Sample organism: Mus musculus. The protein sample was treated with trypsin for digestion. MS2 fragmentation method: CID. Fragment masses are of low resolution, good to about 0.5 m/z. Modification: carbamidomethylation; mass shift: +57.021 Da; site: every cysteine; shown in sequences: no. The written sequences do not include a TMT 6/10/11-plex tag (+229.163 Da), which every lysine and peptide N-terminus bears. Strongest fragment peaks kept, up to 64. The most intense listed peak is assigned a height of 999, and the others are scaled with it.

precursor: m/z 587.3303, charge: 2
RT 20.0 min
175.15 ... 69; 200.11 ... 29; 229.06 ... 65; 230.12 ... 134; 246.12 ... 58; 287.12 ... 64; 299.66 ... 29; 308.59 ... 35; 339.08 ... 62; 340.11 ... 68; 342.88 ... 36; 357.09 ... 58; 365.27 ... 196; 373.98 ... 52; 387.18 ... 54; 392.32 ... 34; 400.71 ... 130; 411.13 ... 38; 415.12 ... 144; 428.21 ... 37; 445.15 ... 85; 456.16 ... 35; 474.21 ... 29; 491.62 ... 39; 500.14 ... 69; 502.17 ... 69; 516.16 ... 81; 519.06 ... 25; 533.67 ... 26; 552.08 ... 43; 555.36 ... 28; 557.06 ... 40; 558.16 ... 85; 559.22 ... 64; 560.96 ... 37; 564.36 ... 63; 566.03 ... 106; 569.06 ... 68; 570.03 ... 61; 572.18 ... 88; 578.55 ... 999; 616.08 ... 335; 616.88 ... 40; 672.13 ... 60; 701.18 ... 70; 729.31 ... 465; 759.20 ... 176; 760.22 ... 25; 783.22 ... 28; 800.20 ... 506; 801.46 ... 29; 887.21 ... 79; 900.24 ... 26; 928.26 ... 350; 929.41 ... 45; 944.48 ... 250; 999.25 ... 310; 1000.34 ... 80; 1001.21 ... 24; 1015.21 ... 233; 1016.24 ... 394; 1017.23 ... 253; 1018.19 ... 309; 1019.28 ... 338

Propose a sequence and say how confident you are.
GQSNLAQAR
Match probability: 0.99

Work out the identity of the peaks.
  578.55 p-H2O++
  800.20 b6+
  729.31 b5+
  928.26 b7+
  616.08 b4+
  999.25 b8+
  759.20 y7+
  415.12 b2+
  445.15 y4+
  558.16 y5+
  1000.34 b8+ isotope
  887.21 y8+
  701.18 a5+
  502.17 b3+
  287.12 b1+
  672.13 y6+
  387.18 a2+
  373.98 y3+
  929.41 b7+ isotope
  616.88 b4+ isotope
  474.21 a3+
  783.22 b6-NH3+
  760.22 y7+ isotope

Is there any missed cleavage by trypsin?
Zero.

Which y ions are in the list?
y3, y4, y5, y6, y7 and y8.

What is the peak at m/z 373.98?
The ion at m/z 373.98 is y3+, corresponding to the last 3 residues (QAR), charge 1+.

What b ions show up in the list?
b1, b2, b3, b4, b5, b6, b7 and b8.